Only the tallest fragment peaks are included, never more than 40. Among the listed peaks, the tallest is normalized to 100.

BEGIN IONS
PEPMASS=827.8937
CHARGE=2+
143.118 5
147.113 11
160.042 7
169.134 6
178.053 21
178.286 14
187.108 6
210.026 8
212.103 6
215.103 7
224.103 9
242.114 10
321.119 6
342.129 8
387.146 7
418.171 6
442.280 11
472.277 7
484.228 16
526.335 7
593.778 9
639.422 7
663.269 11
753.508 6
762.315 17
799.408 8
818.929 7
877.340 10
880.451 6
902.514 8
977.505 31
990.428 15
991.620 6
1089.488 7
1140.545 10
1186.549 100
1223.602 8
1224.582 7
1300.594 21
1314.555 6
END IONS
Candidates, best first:
#1 GPSLNPVLDYDHGS(+27.99)R, highly likely
Calculated monoisotopic mass: 1653.7747 Da
Explained intensity: 46%
Backbone bonds with an ion: 8 of 14
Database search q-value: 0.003
Identified fragments: 1186.55: y10, 1300.59: y11, 762.32: y6, 484.23: y4, 990.43: y8, 242.11: b3, 877.34: y7, 224.10: b3-H2O, 593.78: y10^2, 1089.49: y9, 212.10: int(NP)

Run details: In terms of species, the sample is from Mus musculus. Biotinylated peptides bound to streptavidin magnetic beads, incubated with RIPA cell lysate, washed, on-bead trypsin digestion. The sample: strain: EGFP-SSC cell line; material: spermatogonial stem cell lysate; treatment: H3K9me2 peptide bait; time: 48 h differentiation co-culture; extract: biotin-streptavidin peptide pull-down, on-bead digest. Protein digestion was performed with trypsin. Run on Orbitrap Fusion Lumos. Where isotope peaks gave a fragment's charge, it was converted to its singly charged m/z.